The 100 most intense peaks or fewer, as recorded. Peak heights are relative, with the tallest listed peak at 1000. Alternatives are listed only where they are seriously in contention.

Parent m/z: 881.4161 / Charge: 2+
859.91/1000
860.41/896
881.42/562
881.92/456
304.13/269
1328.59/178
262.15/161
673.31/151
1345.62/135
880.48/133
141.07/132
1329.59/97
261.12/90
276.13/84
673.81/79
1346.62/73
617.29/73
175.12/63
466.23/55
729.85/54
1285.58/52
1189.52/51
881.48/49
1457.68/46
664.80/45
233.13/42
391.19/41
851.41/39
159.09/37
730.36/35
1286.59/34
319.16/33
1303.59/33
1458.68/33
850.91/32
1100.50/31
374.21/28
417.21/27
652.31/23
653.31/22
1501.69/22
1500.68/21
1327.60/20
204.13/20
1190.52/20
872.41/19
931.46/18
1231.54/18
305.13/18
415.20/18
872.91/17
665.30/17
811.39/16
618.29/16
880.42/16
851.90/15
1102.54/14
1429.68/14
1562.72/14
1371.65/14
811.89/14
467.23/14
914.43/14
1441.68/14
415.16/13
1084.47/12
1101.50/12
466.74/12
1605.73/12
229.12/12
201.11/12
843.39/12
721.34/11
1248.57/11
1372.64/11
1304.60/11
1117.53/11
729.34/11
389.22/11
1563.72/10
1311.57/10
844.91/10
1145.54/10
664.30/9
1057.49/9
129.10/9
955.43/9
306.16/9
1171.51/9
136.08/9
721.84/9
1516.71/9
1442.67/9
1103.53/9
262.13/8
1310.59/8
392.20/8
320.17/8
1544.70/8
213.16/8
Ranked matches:
* (+43.01)-PYLPMGEASRPEESR (99%)
Modified residues: carbamylation on the N-terminus
Monoisotopic mass: 1760.8152 Da
Mass error: +1.4 ppm
Intensity explained: 52%
Precursor neutral mass: 1760.818 Da
Residues the ladder does not order: G6-E7, A8-R10, P11-E12
Explained peaks:
| m/z | ion |
|---|---|
| 136.08 | immonium Y |
| 141.07 | b1 |
| 175.12 | y1 |
| 262.15 | y2 |
| 276.13 | a2 |
| 304.13 | b2 |
| 305.13 | b2 isotope |
| 374.21 | YLP internal |
| 389.22 | a3 |
| 391.19 | y3 |
| 392.20 | y3 isotope |
| 415.16 | PMGE internal |
| 417.21 | b3 |
| 466.23 | y8++ |
| 466.74 | y8++ isotope |
| 467.23 | y8++ 2nd isotope |
| 617.29 | y5 |
| 618.29 | y5 isotope |
| 664.30 | y12-H2O++ |
| 664.80 | y12-NH3++ |
| 665.30 | y12-NH3++ isotope |
| 673.31 | y12++ |
| 673.81 | y12++ isotope |
| 721.34 | y13-NH3++ |
| 721.84 | y13-NH3++ isotope |
| 729.85 | y13++ |
| 730.36 | y13++ isotope |
| 811.39 | y14++ |
| 811.89 | y14++ isotope |
| 843.39 | y7-NH3 |
| 872.41 | precursor-H2O++ |
| 872.91 | precursor-H2O++ isotope |
| 881.42 | precursor++ |
| 881.92 | precursor++ isotope |
| 914.43 | y8-NH3 |
| 931.46 | y8 |
| 1100.50 | y10-NH3 |
| 1101.50 | y10-NH3 isotope |
| 1117.53 | y10 |
| 1145.54 | b10 |
| 1231.54 | y11-NH3 |
| 1248.57 | y11 |
| 1327.60 | y12-H2O |
| 1328.59 | y12-NH3 |
| 1329.59 | y12-NH3 isotope |
| 1345.62 | y12 |
| 1346.62 | y12 isotope |
| 1371.65 | b12 |
| 1441.68 | y13-NH3 |
| 1442.67 | y13-NH3 isotope |
| 1500.68 | b13 |
| 1501.69 | b13 isotope |

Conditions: Sample: Homo sapiens. Conditions of this sample: clinical group: histologically normal; time: adult; material: CD4+ T cells; extract: basic reversed-phase peptide fractionation; method: basic reversed-phase fractionation, LTQ Orbitrap Elite; fraction: 02. Peptides were generated by digestion with trypsin. Peptides were fragmented with HCD.